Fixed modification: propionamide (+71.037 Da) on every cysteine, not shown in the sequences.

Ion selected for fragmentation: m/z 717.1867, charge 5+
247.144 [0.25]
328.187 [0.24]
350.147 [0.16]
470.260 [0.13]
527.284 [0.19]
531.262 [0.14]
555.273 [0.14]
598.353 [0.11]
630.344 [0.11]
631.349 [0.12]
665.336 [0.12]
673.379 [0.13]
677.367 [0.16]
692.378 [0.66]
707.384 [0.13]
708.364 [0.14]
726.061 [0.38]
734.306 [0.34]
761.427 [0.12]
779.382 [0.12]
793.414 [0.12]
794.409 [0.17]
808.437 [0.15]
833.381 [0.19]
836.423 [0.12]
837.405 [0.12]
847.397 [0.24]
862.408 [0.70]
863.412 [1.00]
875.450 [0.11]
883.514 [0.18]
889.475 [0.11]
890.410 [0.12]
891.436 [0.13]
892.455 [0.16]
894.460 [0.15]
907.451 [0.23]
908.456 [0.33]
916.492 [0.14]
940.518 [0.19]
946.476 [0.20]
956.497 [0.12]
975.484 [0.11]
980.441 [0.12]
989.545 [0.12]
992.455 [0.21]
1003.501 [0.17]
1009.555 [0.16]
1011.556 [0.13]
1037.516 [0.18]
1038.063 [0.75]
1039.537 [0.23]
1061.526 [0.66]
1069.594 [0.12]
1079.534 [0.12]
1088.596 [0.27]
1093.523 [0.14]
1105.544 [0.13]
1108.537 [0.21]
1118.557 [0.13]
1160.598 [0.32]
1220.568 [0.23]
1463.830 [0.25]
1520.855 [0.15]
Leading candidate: not identified

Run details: The sample was taken from Homo sapiens. Sample details: material: anti-Flag immunoprecipitate from whole-cell lysate; extract: Flag affinity pull-down, SDS-PAGE gel bands. Proteolysis was carried out with trypsin. MS instrument: Q Exactive HF | fragmentation: HCD.